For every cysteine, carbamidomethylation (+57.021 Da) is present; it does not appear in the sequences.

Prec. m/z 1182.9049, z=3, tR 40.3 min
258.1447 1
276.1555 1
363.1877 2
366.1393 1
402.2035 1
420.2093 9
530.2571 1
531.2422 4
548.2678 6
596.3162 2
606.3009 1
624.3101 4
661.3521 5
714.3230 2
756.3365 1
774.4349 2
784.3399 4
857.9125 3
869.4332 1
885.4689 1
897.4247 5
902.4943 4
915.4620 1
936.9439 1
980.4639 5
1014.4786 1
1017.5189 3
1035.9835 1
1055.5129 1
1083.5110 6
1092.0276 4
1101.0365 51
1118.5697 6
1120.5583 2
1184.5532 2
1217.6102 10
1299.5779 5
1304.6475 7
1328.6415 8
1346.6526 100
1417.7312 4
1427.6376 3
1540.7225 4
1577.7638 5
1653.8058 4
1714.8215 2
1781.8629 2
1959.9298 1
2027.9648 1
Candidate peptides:
#1 (+43.01)-TVFPCLSIPCKLQSGTHCLWTDQLLQGSEK - 98%
Formula: C154H244N42O48S3 | Monoisotopic mass: 3545.7105 Da | Error: -5.0 ppm | Backbone bonds with an ion: 16 of 29 | Residues the ladder does not order: T1-K11, L12-Q13, G15-T16, E29-K30
Interpreted peaks: y2 +EK (276.1555), y3 +S (363.1877), y4 +G (420.2093), y5 +Q (548.2678), y6 +L (661.3521), y7 +L (774.4349), y8 +Q (902.4943), y9 +D (1017.5189), y10 +T (1118.5697), y11 +W (1304.6475), y12 +L (1417.7312), y13 +C (1577.7638), y14 +H (1714.8215), y14^2 (857.9125), y16^2 +GT (936.9439), y17 +S (1959.9298), y17^2 (980.4639), y19^2 +LQ (1101.0365), b11 (1346.6526), y2-H2O (258.1447), y5-H2O (530.2571), y5-NH3 (531.2422), y8-NH3 (885.4689), y18-NH3^2 (1035.9835), y19-H2O^2 (1092.0276), b11-H2O (1328.6415)

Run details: Sampled organism(s): Homo sapiens. Recorded for this sample: strain: primary adipose-derived stem cells; medium: StemPro E8 serum- and albumin-free medium; time: 24 h preconditioning; method: nanoUPLC C18 reversed phase, Q Exactive Plus, positive mode, label-free. Fragmentation method: HCD.